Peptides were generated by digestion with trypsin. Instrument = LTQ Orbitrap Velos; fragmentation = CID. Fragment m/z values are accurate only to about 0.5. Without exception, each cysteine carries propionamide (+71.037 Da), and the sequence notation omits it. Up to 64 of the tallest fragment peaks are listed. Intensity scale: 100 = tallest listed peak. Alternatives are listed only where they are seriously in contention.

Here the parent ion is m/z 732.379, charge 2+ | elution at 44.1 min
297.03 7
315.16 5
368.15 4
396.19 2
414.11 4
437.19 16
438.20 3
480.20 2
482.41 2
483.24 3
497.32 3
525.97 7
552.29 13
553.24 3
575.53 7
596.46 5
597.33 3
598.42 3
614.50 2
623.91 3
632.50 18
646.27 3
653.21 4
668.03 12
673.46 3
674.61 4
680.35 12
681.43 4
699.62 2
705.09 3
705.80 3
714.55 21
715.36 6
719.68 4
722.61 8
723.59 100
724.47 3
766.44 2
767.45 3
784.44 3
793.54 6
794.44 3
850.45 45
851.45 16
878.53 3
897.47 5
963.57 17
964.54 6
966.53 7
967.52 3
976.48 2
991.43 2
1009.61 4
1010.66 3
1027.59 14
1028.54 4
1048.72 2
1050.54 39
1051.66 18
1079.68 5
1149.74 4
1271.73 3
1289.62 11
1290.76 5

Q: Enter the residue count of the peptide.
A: Its length is 13 residues.

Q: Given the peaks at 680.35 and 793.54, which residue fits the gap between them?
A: Measured gap 113.19 versus residue mass 113.08: a match to leucine or isoleucine (L/I).

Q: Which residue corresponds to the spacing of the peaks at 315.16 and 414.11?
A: The observed gap, 98.95, agrees with the residue mass of valine (V), 99.07.

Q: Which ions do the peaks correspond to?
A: [(437.19, "y3"), (552.29, "y4"), (680.35, "y5"), (793.54, "y6"), (850.45, "y7"), (963.57, "y8"), (482.41, "y8++"), (1050.54, "y9"), (1149.74, "y10"), (632.50, "y11++"), (668.03, "y12++"), (315.16, "b3"), (414.11, "b4"), (784.44, "b8"), (1027.59, "b10"), (1289.62, "b12"), (396.19, "b4-H2O"), (483.24, "b5-H2O"), (766.44, "b8-H2O"), (767.45, "b8-NH3"), (1009.61, "b10-H2O"), (1271.73, "b12-H2O"), (723.59, "prec-H2O++"), (438.20, "y3 13C"), (553.24, "y4 13C"), (681.43, "y5 13C"), (794.44, "y6 13C"), (851.45, "y7 13C"), (964.54, "y8 13C"), (1028.54, "b10 13C"), (1051.66, "y9 13C"), (1290.76, "b12 13C")]

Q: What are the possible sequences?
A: EANVSLGLKDFDR
Conf.: 99%